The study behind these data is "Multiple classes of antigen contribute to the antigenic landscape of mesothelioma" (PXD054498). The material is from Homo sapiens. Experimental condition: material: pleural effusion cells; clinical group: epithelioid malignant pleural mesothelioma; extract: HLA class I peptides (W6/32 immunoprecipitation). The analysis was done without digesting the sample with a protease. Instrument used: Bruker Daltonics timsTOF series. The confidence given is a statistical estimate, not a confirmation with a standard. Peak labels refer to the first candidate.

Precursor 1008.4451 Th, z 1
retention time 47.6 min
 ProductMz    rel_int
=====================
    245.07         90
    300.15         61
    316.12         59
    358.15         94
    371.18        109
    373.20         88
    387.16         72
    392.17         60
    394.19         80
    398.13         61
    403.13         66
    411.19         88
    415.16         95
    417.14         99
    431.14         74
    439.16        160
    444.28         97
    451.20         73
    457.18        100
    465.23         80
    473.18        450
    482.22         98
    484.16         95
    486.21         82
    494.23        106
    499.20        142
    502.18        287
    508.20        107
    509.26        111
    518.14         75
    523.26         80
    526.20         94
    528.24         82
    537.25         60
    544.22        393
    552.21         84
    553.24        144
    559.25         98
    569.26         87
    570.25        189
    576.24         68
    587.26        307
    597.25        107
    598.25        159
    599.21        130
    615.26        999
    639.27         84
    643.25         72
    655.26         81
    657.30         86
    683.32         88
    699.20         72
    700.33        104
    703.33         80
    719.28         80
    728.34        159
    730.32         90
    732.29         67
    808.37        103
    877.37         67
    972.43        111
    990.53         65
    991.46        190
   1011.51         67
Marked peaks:
mz,ion
245.07,b(2)
300.15,IDA internal
358.15,b(3)
465.23,y(4)
473.18,b(4)
544.22,b(5)
587.26,a(6)
597.25,b(6)-H2O
615.26,b(6)
728.34,b(7)
Best candidate: DEIDAALDF
How sure: high
Modified residues: none; Chemical formula: C44H65N9O18; Calculated mass: 1007.4448 Da; Precursor error: -6.9 ppm; Cleavages seen: 6 of 8; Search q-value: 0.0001; Source protein: Structural maintenance of chromosomes protein 4 (SMC4, Q9NTJ3); Residues: 1219-1227; Protein's organism: Homo sapiens; Residues the ladder does not order: D1-E2, D8-F9